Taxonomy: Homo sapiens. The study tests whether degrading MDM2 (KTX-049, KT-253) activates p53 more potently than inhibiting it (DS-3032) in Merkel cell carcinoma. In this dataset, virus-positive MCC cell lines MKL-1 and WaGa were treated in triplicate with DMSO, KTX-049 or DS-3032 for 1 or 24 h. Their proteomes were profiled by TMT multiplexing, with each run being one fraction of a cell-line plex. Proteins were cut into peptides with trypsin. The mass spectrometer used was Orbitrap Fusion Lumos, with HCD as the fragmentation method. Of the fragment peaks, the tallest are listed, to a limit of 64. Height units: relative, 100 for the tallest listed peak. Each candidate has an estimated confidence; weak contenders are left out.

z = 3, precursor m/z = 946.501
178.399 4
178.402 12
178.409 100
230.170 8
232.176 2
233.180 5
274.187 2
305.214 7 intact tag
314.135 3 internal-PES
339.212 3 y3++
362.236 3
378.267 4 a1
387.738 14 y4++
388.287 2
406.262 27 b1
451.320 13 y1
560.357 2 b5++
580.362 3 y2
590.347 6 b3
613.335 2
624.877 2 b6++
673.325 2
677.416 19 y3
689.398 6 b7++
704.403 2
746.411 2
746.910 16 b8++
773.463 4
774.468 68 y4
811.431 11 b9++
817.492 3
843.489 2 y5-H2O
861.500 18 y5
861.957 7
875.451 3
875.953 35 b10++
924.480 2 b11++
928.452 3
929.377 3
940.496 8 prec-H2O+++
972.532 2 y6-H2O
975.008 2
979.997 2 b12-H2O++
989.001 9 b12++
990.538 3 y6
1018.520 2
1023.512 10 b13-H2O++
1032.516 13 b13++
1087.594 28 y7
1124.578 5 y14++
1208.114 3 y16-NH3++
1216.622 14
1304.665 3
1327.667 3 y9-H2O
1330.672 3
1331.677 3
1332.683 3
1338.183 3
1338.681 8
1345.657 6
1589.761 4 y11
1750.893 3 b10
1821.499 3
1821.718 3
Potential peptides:
1. [TMTpro]-TPSPK[TMTpro]EEDEEPESPPEK[TMTpro]	99%
Molecular formula: C105[13C]21H200N22[15N]6O44 | Theoretical neutral mass: 2836.4800 Da | Backbone bonds with an ion: 14 of 16 | Protein match: Nuclear ubiquitous casein and cyclin-dependent kinase substrate 1 (NUCKS1, Q9H1E3) | Position in protein: 202-218 | Neutral mass: 2836.481 Da